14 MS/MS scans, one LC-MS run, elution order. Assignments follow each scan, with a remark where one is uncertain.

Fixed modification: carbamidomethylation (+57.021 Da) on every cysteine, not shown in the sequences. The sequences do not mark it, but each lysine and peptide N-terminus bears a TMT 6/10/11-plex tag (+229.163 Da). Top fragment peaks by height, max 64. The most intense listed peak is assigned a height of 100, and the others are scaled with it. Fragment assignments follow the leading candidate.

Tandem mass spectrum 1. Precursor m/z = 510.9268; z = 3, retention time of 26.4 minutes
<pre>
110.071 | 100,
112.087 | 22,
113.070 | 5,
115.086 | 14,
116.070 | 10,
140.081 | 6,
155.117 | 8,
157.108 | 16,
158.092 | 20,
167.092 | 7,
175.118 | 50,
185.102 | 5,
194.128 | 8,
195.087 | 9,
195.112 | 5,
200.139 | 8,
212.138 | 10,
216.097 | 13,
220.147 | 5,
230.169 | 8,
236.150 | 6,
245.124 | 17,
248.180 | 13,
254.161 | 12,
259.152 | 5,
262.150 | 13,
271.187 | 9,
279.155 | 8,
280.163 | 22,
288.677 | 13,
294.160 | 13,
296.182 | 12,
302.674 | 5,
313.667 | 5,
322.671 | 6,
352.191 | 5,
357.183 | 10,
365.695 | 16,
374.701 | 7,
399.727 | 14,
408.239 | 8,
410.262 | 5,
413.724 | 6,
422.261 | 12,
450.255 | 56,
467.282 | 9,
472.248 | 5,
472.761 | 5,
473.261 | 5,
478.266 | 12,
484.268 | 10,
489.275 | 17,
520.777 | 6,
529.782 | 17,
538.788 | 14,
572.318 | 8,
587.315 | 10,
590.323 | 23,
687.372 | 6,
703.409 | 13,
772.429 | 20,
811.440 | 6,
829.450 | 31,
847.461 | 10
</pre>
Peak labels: no assignments
Possible sequences: unassigned

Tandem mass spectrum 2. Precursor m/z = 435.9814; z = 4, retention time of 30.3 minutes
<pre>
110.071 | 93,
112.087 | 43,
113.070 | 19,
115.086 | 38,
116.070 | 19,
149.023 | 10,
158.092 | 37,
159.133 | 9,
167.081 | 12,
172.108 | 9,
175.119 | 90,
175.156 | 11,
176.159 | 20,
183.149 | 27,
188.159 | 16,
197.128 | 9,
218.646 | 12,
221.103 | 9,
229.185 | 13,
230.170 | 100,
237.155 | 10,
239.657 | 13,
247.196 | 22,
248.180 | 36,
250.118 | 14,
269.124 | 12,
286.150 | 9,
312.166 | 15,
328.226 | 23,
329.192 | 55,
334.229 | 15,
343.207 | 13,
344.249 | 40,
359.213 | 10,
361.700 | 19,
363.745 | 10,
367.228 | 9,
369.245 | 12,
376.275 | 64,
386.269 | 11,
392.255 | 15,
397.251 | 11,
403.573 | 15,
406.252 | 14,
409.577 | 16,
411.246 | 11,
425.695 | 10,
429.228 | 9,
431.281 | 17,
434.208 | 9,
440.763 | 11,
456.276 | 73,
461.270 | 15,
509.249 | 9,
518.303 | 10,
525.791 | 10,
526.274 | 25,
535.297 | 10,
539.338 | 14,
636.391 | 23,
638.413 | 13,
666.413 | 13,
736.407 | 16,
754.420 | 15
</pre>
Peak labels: no assignments
Possible sequences: no peptide assigned

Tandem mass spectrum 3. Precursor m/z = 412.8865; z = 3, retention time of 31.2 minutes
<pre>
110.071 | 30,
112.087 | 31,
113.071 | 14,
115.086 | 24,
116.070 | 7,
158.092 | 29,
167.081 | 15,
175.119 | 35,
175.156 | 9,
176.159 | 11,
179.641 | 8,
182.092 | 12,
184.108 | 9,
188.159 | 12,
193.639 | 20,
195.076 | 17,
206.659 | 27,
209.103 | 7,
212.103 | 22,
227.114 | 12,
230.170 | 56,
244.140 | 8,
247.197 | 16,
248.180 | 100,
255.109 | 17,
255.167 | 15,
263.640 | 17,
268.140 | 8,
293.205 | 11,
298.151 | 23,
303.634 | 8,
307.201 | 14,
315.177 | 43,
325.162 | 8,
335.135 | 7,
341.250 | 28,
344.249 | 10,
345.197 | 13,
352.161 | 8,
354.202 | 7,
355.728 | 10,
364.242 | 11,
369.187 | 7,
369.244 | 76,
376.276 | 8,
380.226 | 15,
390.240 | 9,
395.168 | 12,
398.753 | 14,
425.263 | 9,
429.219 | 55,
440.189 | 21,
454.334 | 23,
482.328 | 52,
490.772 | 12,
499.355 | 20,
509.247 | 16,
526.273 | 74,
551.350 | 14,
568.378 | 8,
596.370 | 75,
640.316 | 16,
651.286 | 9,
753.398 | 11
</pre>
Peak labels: y1 +R (175.119), b1++ +R (193.639), b2 +L (499.355), b3++ +N (307.201), b4++ +P (355.728), y1-NH3 (158.092), y2-H3PO4 (244.140), y3-H3PO4 (315.177), y4-H3PO4 (429.219), y5-H3PO4 (526.273), y5-H3PO4++ (263.640), y6-H3PO4 (640.316), y7-H3PO4 (753.398), b2-NH3 (482.328), b3-NH3 (596.370), prec-H3PO4+++ (380.226), imm R-NH3 (112.087), intact tag (230.170)
Possible sequences:
* RLNPNAS[Phospho]R (confidence 0.95)
Calculated monoisotopic mass: 1235.6339 Da
Share of listed intensity explained: 43%
Source protein: RNA-binding protein NOB1 (NOB1, Q9ULX3)
Position in protein: 398-405

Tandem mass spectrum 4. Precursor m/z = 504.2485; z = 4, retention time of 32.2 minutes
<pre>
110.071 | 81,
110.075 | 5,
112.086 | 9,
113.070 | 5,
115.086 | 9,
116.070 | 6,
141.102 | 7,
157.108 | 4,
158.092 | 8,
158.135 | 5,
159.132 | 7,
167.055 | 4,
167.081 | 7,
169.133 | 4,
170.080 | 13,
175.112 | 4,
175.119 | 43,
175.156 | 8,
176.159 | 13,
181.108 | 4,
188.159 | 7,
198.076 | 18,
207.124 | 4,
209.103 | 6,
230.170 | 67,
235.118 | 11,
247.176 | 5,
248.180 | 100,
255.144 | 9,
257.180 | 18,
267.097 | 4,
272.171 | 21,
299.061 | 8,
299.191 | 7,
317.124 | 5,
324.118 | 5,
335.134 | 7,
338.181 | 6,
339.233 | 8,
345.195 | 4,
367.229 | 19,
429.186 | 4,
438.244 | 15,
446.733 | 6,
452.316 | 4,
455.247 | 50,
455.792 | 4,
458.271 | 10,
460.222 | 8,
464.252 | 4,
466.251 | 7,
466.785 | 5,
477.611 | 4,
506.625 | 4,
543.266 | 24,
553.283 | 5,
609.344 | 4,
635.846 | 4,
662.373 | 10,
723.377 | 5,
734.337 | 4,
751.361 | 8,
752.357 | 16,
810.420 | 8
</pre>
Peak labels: no assignments
Possible sequences: no reliable match

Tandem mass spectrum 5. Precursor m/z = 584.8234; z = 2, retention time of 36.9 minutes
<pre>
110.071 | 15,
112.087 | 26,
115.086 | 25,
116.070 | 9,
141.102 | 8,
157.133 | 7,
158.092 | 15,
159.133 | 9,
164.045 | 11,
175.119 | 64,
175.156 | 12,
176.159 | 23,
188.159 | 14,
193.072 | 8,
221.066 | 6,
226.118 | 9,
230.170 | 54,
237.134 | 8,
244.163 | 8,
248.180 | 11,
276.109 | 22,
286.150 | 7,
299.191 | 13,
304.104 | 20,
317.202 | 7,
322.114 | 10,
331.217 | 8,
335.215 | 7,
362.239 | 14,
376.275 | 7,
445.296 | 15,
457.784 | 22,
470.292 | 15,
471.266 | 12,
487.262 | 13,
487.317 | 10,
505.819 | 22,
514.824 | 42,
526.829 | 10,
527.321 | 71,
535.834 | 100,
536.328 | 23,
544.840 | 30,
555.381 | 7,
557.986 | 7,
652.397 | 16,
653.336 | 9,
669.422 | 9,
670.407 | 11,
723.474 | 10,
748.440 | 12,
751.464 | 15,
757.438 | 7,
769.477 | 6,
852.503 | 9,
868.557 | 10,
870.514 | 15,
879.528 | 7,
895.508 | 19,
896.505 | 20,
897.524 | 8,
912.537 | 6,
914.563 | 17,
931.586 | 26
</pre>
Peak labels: y1 +R (175.119), b1 +T (331.217), b2 +R (487.317), y1-NH3 (158.092), y4-H3PO4 (471.266), b2-NH3 (470.292), b4-H3PO4 (669.422), b4-H3PO4++ (335.215), prec-H3PO4++ (535.834), imm R-NH3 (112.087), intact tag (230.170)
Possible sequences:
* TRIS[Phospho]NLR (confidence 0.85)
Calculated monoisotopic mass: 1167.6328 Da
Share of listed intensity explained: 29%
Source protein: Putative protein FAM47C (FAM47C, Q5HY64)
Position in protein: 409-415

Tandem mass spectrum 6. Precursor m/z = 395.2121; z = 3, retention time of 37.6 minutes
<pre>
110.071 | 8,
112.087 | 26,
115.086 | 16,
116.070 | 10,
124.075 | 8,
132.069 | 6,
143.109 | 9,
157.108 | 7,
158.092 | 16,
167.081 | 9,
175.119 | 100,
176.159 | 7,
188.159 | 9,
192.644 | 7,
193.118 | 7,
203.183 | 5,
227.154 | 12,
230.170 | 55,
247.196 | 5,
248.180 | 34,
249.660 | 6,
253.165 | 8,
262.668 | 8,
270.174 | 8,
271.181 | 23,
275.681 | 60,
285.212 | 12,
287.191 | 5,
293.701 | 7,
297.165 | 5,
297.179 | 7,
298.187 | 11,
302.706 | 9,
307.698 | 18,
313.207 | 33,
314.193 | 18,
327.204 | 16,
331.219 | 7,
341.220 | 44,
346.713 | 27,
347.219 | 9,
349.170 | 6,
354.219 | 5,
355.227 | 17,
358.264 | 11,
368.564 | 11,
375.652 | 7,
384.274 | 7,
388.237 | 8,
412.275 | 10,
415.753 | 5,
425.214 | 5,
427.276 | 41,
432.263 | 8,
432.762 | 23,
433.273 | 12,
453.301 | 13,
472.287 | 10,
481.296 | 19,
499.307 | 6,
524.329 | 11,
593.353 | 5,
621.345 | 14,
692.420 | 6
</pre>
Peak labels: no assignments
Possible sequences: not identified

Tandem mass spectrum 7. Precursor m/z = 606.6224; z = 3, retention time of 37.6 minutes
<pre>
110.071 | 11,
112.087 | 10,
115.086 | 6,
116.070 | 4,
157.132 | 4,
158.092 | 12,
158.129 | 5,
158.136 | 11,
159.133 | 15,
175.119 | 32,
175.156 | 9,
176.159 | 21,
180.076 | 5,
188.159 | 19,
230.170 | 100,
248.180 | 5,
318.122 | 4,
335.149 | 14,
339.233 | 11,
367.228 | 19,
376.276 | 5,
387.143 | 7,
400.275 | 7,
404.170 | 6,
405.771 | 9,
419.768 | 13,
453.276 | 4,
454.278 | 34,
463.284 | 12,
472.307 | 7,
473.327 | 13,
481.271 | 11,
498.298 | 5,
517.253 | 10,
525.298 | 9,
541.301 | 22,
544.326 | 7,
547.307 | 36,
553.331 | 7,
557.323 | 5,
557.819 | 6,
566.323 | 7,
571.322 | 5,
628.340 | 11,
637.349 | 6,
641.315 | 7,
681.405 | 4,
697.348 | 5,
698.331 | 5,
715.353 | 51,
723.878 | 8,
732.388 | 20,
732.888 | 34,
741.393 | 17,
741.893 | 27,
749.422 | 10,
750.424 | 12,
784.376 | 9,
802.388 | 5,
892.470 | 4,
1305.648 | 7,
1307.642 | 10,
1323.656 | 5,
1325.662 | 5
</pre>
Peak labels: y1 +R (175.119), y2 +C (335.149), b1 +H (367.228), b2 +N (481.271), b3++ +K (419.768), y1-NH3 (158.092), y2-NH3 (318.122), y3-H3PO4 (404.170), y4-H3PO4 (517.253), y6-H3PO4 (715.353), b4-H3PO4++ (454.278), b6-H3PO4++ (553.331), a1 (339.233), a2 (453.276), imm H (110.071), imm R-NH3 (112.087), intact tag (230.170)
Possible sequences:
* HNKS[Phospho]PTLS[Phospho]CR (confidence 0.95)
Calculated monoisotopic mass: 1816.8462 Da
Share of listed intensity explained: 42%
Source protein: Rho GTPase-activating protein 21 (ARHGAP21, Q5T5U3)
Position in protein: 1511-1520

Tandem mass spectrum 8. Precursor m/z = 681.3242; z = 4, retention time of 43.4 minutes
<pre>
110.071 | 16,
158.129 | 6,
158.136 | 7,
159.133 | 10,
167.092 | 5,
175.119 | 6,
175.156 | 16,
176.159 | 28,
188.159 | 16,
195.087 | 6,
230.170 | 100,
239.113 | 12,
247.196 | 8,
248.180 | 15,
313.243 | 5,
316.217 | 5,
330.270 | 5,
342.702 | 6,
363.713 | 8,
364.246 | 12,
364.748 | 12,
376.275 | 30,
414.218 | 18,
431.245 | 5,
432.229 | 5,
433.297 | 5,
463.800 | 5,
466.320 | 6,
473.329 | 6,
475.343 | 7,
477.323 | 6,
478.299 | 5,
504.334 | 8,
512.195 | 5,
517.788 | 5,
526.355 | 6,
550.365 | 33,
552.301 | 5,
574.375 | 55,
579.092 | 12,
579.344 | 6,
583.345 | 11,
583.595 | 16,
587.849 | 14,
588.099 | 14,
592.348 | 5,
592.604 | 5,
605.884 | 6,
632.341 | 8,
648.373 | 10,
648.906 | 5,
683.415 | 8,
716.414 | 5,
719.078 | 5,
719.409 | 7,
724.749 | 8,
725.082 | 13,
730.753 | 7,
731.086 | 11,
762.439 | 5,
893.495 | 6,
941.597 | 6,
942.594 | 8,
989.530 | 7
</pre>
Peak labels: no assignments
Possible sequences: not identified

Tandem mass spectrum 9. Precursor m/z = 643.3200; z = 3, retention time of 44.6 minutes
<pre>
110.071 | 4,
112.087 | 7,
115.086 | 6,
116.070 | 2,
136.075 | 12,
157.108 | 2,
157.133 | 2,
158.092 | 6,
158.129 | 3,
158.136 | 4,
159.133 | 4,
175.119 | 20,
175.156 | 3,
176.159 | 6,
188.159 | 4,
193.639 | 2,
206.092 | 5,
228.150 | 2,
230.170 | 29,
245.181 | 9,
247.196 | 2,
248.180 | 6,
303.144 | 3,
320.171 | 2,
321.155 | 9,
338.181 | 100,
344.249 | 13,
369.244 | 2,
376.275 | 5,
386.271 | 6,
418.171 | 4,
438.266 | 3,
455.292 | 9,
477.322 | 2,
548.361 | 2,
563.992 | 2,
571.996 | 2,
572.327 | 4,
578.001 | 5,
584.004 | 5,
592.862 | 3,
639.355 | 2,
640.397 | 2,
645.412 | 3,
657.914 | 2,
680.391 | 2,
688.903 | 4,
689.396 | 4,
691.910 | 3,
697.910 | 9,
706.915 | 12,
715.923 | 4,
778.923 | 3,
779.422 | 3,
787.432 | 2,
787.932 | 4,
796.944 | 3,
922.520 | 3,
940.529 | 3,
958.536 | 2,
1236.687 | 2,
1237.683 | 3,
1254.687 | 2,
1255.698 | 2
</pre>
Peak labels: y1 +R (175.119), y2 +Y (338.181), b1 +R (386.271), b1++ (193.639), y1-H2O (157.108), y1-NH3 (158.092), y2-H2O (320.171), y2-NH3 (321.155), y9-H3PO4++ (639.355), b2-H3PO4 (455.292), b2-H3PO4++ (228.150), b8-H3PO4++ (689.396), imm R-NH3 (112.087), imm Y (136.075), intact tag (230.170)
Possible sequences:
* RS[Phospho]PTKS[Phospho]SLDYR (confidence 0.15)
* RS[Phospho]PT[Phospho]KSSLDYR (confidence 0.15)
* RS[Phospho]PTKSS[Phospho]LDYR (confidence 0.15)
The site of the modification is ambiguous.

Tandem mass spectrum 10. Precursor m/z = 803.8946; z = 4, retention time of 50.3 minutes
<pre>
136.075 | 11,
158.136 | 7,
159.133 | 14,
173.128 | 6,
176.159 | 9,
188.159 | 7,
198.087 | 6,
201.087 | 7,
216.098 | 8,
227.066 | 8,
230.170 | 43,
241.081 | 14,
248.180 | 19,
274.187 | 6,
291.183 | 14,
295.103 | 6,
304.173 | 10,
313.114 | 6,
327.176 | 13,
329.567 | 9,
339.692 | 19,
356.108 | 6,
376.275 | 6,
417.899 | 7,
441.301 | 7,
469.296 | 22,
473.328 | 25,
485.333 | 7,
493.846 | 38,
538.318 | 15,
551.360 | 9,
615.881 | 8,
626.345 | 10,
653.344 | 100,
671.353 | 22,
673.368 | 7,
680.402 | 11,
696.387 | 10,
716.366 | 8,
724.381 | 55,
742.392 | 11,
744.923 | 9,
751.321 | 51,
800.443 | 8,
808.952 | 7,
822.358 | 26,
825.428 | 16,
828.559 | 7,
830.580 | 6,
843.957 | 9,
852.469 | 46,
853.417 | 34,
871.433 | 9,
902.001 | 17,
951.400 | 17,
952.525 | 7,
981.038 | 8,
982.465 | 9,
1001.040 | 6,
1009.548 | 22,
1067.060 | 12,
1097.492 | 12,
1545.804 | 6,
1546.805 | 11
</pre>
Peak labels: no assignments
Possible sequences: no peptide assigned

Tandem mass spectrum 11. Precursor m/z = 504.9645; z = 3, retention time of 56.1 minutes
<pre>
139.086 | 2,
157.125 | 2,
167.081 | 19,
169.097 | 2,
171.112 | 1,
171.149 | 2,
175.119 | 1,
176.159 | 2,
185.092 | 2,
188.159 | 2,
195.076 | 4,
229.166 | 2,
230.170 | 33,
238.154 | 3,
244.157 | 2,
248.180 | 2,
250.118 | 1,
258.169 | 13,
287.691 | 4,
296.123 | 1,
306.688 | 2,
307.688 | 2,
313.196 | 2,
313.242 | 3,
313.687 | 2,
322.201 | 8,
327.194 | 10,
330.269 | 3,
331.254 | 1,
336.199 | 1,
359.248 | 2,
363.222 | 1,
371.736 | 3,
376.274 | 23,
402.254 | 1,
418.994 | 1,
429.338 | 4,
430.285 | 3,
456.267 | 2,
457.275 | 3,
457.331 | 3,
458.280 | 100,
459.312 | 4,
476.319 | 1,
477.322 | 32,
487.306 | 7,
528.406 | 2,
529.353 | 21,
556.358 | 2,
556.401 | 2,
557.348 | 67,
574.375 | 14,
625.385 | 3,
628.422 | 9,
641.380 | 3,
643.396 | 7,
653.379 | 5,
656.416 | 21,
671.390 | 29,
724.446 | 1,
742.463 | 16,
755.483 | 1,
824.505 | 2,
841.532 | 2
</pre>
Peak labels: no assignments
Possible sequences: unidentified

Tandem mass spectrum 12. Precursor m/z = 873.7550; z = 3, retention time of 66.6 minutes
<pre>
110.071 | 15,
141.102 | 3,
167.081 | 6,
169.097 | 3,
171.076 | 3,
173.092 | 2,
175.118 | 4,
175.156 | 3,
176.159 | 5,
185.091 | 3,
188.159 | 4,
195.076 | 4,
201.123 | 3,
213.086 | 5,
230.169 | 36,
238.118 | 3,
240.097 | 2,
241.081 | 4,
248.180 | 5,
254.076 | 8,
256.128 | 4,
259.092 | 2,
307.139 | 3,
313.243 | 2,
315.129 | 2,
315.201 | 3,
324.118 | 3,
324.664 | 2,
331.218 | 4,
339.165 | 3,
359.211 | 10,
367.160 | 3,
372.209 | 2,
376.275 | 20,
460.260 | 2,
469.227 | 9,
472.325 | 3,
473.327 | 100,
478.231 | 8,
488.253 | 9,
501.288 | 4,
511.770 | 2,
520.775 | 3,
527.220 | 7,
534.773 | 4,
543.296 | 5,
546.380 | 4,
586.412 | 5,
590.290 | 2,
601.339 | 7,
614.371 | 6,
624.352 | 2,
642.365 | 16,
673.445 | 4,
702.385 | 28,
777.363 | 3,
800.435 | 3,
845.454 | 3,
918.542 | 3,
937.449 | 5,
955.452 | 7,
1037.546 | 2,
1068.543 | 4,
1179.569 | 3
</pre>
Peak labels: no assignments
Possible sequences: not identified

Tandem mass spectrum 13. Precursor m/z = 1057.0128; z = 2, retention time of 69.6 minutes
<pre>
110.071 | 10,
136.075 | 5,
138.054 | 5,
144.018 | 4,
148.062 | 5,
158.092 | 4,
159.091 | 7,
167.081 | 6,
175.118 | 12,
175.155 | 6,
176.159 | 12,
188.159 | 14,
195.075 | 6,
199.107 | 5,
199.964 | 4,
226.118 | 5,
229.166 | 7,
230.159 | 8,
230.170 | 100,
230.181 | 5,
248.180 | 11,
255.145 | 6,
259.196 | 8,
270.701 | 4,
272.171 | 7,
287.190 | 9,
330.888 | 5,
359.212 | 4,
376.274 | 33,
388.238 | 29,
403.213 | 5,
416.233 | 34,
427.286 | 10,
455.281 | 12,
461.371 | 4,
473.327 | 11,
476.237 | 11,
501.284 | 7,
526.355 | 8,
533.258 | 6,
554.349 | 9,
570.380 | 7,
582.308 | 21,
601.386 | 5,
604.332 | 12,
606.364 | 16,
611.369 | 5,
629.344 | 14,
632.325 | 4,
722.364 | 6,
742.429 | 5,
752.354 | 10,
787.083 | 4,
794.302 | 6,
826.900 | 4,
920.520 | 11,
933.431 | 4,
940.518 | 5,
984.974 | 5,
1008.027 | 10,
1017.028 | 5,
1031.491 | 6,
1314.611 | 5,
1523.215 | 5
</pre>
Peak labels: no assignments
Possible sequences: no reliable match

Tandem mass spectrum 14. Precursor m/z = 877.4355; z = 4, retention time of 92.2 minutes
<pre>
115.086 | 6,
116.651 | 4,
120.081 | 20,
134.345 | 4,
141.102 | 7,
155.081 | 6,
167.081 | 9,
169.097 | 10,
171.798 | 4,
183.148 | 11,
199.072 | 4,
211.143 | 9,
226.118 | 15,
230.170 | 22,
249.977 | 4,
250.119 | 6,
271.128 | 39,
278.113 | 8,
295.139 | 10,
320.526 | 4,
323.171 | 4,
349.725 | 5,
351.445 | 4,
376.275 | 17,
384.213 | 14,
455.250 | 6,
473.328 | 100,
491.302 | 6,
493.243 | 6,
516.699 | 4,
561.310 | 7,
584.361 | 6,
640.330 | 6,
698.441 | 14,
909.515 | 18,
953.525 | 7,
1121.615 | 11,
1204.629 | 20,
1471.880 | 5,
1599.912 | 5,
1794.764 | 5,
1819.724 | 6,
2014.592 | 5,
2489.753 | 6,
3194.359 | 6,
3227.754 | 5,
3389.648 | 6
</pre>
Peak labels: no assignments
Possible sequences: unassigned

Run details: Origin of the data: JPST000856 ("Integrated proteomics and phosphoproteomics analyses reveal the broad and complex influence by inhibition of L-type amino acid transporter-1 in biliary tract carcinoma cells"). Species: Homo sapiens. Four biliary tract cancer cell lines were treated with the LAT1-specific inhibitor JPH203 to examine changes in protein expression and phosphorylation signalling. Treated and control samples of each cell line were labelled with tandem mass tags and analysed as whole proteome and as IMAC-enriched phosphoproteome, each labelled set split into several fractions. Conditions of this sample: strain: KKU-100; material: biliary tract cancer cells; extract: IMAC phosphopeptide enrichment. For digestion, trypsin was used. Measured on Q Exactive.